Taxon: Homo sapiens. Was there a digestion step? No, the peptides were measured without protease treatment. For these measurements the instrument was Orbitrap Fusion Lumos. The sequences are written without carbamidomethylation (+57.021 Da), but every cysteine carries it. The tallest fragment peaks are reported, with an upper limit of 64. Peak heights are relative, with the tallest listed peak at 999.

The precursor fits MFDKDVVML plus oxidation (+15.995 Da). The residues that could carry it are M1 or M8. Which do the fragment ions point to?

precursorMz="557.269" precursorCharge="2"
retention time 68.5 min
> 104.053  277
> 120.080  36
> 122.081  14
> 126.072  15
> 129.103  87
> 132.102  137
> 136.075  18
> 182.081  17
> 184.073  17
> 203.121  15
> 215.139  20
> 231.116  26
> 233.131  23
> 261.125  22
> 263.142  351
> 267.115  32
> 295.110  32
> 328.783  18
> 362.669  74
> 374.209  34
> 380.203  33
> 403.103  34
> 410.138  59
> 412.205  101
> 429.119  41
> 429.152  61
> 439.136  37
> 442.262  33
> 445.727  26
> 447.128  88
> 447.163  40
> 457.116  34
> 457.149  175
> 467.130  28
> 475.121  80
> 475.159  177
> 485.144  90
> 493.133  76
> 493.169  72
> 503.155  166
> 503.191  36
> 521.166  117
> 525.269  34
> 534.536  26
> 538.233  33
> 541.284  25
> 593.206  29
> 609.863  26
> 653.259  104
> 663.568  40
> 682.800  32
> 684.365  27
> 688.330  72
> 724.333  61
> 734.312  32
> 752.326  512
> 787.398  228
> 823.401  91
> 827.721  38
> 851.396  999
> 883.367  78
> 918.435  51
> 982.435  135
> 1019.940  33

The modification is located at M1, i.e. M[Oxidation]FDKDVVML. The assignment to M1 agrees with y2 at 263.142, b6 at 752.326 and b7 at 851.396, while the assignment to M8 does not.

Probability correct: 99%
Explained peaks: M immonium at 104.053; F immonium at 120.080; y1 at 132.102; VM-CO internal at 203.121; VM internal at 231.116; y2 at 263.142; a2 at 267.115; b2 at 295.110; b3 at 410.138; KDVV internal at 442.262; p-CH4SO 2+ at 525.269; b4 at 538.233; b5 at 653.259; b6-CH4SO at 688.330; a6 at 724.333; b6-H2O at 734.312; b6 at 752.326; b7-CH4SO at 787.398; a7 at 823.401; b7 at 851.396; b8-CH4SO at 918.435; b8 at 982.435